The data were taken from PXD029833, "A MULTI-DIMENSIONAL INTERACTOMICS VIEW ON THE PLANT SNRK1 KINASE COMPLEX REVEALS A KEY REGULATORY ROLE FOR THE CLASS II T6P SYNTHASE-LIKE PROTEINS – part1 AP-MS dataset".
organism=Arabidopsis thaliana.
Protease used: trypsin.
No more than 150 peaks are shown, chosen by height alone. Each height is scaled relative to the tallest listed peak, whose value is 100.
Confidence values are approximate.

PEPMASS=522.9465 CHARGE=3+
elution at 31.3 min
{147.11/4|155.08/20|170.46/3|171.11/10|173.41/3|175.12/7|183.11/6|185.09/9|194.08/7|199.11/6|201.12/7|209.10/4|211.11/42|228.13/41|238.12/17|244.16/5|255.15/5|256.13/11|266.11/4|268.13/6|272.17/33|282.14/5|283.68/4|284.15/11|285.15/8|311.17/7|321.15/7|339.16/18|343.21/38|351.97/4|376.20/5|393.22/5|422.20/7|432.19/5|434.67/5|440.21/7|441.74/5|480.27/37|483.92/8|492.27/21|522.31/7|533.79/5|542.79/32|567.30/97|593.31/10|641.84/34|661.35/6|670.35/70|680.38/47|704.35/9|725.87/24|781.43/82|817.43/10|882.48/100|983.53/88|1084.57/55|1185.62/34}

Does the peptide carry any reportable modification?
No, nothing to report.

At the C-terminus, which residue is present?
That is arginine (R).

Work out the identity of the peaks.
175.12 = y(1), 272.17 = y(2), 343.21 = y(3), 480.27 = y(4), 567.30 = y(5), 284.15 = y(5)^2+, 680.38 = y(6), 781.43 = y(7), 882.48 = y(8), 441.74 = y(8)^2+, 983.53 = y(9), 492.27 = y(9)^2+, 1084.57 = y(10), 542.79 = y(10)^2+, 1185.62 = y(11), 593.31 = y(11)^2+, 641.84 = y(12)^2+, 670.35 = y(13)^2+, 228.13 = b(2), 255.15 = y(2)-17, 533.79 = y(10)-18^2+, 661.35 = y(13)-18^2+, 725.87 = y(14)-17^2+, 211.11 = b(2)-17, 268.13 = b(3)-17, 155.08 = int GP, 171.11 = int PT-28, 183.11 = int IS-18, 199.11 = int PT, 201.12 = int IS, 209.10 = int HA, 238.12 = int GPT-18, 256.13 = int GPT

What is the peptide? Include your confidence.
VQGPTTTTTISHAPR
Estimated confidence: 0.99
Runners-up: none

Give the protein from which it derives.
Ethylene-responsive transcription factor ERF113 (ERF113, Q9LYU3), residues 98 to 112 (shared; other genes: 2).

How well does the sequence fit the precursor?
Compared with the calculated m/z (522.9460), the error amounts to +1.0 ppm.

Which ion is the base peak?
That's y(8) at m/z 882.48, in other words the last 8 residues (TTISHAPR), charge 1+.